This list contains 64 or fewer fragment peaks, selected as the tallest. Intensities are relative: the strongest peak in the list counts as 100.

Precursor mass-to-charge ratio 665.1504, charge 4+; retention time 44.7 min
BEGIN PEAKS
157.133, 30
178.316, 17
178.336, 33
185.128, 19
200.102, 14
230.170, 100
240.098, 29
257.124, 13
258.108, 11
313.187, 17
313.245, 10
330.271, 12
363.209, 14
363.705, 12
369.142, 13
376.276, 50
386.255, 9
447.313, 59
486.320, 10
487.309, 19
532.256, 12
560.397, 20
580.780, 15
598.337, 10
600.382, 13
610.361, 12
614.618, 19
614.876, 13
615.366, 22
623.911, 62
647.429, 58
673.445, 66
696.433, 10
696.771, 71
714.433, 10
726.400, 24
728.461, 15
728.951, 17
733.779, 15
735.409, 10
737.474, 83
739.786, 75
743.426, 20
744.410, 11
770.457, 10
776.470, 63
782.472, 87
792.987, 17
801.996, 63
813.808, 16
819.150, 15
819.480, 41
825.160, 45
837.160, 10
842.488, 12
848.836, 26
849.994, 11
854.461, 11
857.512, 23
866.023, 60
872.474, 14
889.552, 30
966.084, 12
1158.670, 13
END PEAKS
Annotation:
157.133	a(2)
185.128	b(2)
200.102	internal AQ
230.170	whole tag
240.098	internal QE-H2O
257.124	internal QQ
258.108	internal QE
313.187	b(3)
376.276	y(1)
447.313	y(2)
486.320	internal K(tmt)Q
487.309	internal EK(tmt)
560.397	y(3)
615.366	internal QEK(tmt)
623.911	y(7)²⁺
647.429	y(4)
673.445	y(8)²⁺
696.771	y(12)³⁺
714.433	internal EQVK(tmt)
737.474	y(9)²⁺
739.786	y(13)³⁺
743.426	internal QQEK(tmt)
744.410	internal EK(tmt)QE
776.470	y(5)
782.472	y(14)³⁺
792.987	y(10)-H2O²⁺
801.996	y(10)²⁺
825.160	y(15)³⁺
848.836	y(16)³⁺
857.512	y(11)-NH3²⁺
866.023	y(11)²⁺
889.552	y(6)
Peptide call: LAQQEK(tmt)QEQVK(tmt)IESLAK(tmt) (confidence 0.99)
Precursor mass error: -0.3 ppm | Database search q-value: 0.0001 | Protein match: MICOS complex subunit MIC60 (IMMT, Q16891) | Taxon: Homo sapiens | Observed mass: 2656.572 Da

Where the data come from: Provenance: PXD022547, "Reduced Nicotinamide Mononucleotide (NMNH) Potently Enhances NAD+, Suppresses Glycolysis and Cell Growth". Derived from Homo sapiens. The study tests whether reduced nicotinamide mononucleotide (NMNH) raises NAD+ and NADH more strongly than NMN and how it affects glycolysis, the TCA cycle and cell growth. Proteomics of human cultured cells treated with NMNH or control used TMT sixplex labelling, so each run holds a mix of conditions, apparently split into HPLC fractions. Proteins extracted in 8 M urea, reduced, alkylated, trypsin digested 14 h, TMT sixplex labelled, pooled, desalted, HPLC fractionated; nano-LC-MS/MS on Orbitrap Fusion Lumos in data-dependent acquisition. Digestion protease: trypsin. Acquisition details: instrument Orbitrap Fusion Lumos, fragmentation HCD.